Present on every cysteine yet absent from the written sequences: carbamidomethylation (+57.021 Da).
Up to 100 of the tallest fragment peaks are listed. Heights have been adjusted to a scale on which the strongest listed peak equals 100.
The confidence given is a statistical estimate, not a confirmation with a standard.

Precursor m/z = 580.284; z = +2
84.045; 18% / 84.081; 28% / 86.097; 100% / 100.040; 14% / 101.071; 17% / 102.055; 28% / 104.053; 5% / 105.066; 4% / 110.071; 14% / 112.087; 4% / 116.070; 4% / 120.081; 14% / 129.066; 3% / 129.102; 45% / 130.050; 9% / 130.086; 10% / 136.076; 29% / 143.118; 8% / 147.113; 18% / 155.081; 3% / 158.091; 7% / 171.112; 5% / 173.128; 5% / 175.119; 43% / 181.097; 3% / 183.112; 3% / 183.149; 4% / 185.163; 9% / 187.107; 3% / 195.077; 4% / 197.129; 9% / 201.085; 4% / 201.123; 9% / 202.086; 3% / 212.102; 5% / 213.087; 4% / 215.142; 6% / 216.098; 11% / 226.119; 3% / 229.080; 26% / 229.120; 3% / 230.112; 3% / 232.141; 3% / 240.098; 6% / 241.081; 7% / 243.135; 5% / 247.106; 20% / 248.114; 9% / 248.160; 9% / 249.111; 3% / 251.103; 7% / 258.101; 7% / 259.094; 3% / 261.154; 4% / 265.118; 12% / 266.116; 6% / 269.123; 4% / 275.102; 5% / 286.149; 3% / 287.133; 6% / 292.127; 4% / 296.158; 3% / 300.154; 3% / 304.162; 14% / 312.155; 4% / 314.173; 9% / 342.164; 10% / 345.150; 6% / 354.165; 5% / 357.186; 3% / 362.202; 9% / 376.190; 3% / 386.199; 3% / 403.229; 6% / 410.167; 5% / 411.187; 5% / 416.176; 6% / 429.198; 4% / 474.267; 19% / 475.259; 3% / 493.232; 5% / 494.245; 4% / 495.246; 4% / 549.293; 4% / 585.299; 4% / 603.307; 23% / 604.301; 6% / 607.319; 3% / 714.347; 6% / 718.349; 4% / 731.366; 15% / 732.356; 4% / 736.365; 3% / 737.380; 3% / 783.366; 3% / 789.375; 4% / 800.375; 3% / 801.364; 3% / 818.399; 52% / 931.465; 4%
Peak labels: 175.119 = y1+ +R, 304.162 = y2+ +E, 403.229 = y3+ +V, 474.267 = y4+ +A, 603.307 = y5+ +E, 731.366 = y6+ +Q, 818.399 = y7+ +S, 100.040 = b1+ +[Acetyl]-G, 229.080 = b2+ +E, 342.164 = b3+ +I, 429.198 = b4+ +S, 158.091 = y1-NH3+, 286.149 = y2-H2O+, 287.133 = y2-NH3+, 386.199 = y3-NH3+, 585.299 = y5-H2O+, 714.347 = y6-NH3+, 357.186 = y6-H2O++, 800.375 = y7-H2O+, 801.364 = y7-NH3+, 411.187 = b4-H2O+, 201.085 = a2+, 314.173 = a3+, 143.118 = internal AV-CO, 171.112 = internal AV, 173.128 = internal IS-CO, 183.112 = internal IS-H2O, 201.123 = internal IS, 216.098 = internal SQ, 243.135 = internal EI, 300.154 = internal EAV, 416.176 = internal SQEA, 84.045 = E-H2O immonium, 86.097 = L/I immonium, 101.071 = Q immonium, 102.055 = E immonium, 112.087 = R-NH3 immonium
Proposed sequence: [Acetyl]-GEISQEAVER - secure
Chemical formula: C47H78N14O20 | Theoretical neutral mass: 1158.5517 Da | Precursor neutral mass: 1158.553 Da

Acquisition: The sample material stems from Mus musculus. Retina lysates in T-PER, SDS-PAGE with lanes cut into 3 fractions, in-gel trypsin digestion; nano-LC on a C18 column coupled to a Q Exactive HF-X, top-18 data-dependent MS2. Sample conditions: strain: C57BL/6J; material: retina; extract: global proteome (no glycan enrichment). enzyme=trypsin. MS/MS fragmentation: HCD.